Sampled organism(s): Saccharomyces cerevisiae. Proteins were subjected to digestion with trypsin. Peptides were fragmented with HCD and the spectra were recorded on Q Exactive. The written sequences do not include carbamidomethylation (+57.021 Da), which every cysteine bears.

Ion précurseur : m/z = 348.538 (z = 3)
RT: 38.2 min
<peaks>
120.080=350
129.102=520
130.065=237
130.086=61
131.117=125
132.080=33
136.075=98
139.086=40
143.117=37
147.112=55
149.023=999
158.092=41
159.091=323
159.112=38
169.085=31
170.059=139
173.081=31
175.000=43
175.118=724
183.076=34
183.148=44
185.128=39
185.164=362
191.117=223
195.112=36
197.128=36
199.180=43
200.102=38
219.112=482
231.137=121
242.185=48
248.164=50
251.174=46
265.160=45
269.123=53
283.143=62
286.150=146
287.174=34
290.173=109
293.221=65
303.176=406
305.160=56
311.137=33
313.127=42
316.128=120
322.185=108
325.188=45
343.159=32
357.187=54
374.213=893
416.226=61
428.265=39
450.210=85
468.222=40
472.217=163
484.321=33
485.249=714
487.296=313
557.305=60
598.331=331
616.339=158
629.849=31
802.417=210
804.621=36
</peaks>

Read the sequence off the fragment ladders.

Since the precursor at m/z 348.538 has charge 3+, its neutral mass is 1042.592 Da.

Here is the y series, read from the C-terminus and starting from water plus a proton (19.018):
y1 175.118: +156.100 = R
y2 303.176: +128.058 = Q
y3 374.213: +71.037 = A
y4 487.296: +113.083 = L/I
y5 616.339: +129.043 = E
y6 802.417: +186.078 = W
Mass difference, last y ion to MH+: 241.18 = a mass that would fit K + L/I

Stepping through the b ions from the N-terminus, beginning from a proton (1.007):
b2 242.185: +241.178 = a mass that would fit K + L/I
b3 428.265: +186.080 = W
b4 557.305: +129.040 = E

That gives [241.178 Da]WELAQR; these steps do not settle the rest. Each L may be isoleucine.

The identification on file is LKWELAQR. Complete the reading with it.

Gap 241.178 -> LK (241.179)
Whole peptide: calculated 1042.592 Da, measured 1042.592.

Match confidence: 99%
Identified fragments: y1 +R = 175.118, y2 +Q = 303.176, y3 +A = 374.213, y4 +L = 487.296, y5 +E = 616.339, y6 +W = 802.417, b2 +LK = 242.185, b3 +W = 428.265, b4 +E = 557.305, y1-NH3 = 158.092, y2-NH3 = 286.150, y3-NH3 = 357.187, y5-H2O = 598.331, Imm-W = 159.091